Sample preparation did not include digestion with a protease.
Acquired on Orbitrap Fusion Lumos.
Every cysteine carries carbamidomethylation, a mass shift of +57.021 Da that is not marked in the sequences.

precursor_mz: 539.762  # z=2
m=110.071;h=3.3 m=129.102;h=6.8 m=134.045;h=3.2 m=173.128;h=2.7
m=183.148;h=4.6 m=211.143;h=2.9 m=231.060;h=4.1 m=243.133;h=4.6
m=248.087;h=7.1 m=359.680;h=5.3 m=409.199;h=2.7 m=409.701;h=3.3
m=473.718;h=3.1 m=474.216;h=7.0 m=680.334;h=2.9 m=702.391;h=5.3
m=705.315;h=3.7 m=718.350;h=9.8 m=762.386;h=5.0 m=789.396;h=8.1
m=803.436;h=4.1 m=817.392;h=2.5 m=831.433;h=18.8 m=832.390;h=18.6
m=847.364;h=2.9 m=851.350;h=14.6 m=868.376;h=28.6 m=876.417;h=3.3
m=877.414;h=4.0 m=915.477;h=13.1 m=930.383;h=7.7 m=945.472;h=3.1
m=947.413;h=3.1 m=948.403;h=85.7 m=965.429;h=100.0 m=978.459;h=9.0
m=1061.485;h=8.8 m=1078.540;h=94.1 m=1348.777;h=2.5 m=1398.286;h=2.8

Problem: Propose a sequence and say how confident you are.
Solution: {"LPYRATEND": "secure"}

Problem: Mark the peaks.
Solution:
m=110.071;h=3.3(none) m=129.102;h=6.8(none) m=134.045;h=3.2(y1) m=173.128;h=2.7(none)
m=183.148;h=4.6(a2) m=211.143;h=2.9(b2) m=231.060;h=4.1(y2-NH3) m=243.133;h=4.6(none)
m=248.087;h=7.1(y2) m=359.680;h=5.3(none) m=409.199;h=2.7(none) m=409.701;h=3.3(none)
m=473.718;h=3.1(none) m=474.216;h=7.0(y8-H2O 2+) m=680.334;h=2.9(none) m=702.391;h=5.3(b6)
m=705.315;h=3.7(y6) m=718.350;h=9.8(PYRATE internal) m=762.386;h=5.0(none) m=789.396;h=8.1(none)
m=803.436;h=4.1(a7) m=817.392;h=2.5(none) m=831.433;h=18.8(b7) m=832.390;h=18.6(none)
m=847.364;h=2.9(none) m=851.350;h=14.6(y7-NH3) m=868.376;h=28.6(y7) m=876.417;h=3.3(none)
m=877.414;h=4.0(none) m=915.477;h=13.1(none) m=930.383;h=7.7(none) m=945.472;h=3.1(b8)
m=947.413;h=3.1(y8-H2O) m=948.403;h=85.7(y8-NH3) m=965.429;h=100.0(y8) m=978.459;h=9.0(none)
m=1061.485;h=8.8(none) m=1078.540;h=94.1(none) m=1348.777;h=2.5(none) m=1398.286;h=2.8(none)
Looks chimeric with: VTDHNLHEL (2+, m/z 539.27): 680.334 is b6, 762.386 is y6, 817.392 is b7, 877.414 is y7, 978.459 is y8